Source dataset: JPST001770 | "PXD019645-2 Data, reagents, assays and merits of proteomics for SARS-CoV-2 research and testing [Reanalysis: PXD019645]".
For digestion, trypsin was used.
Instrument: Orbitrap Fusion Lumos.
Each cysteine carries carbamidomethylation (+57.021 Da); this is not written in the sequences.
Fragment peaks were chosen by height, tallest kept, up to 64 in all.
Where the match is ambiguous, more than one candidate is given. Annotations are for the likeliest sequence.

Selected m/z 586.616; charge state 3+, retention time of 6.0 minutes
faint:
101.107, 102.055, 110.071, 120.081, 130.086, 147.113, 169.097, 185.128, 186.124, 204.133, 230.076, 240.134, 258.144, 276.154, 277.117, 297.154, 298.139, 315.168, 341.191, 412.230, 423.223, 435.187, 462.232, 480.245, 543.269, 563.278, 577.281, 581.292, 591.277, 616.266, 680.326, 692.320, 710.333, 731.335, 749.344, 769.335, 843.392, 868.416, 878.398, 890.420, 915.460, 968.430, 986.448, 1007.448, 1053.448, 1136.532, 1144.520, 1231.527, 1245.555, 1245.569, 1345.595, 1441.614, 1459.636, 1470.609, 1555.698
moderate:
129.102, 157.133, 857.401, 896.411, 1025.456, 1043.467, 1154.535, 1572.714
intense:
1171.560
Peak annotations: 147.113 = y1; 915.460 = y8; 1245.569 = y11; 185.128 = b2; 129.102 = y1-H2O; 130.086 = y1-NH3; 258.144 = y2-NH3; 1555.698 = y15-H2O; 1154.535 = b12-H2O; 157.133 = a2; 101.107 = imm(K); 102.055 = imm(E); 110.071 = imm(H)
Sequences that fit:
1) ALGGDVSDQSLESHSQK (prob. 90%)
Modified residues: none | Monoisotopic mass: 1756.8228 Da | Bonds covered: 4 of 16 | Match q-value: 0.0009 | Precursor neutral mass: 1756.826 Da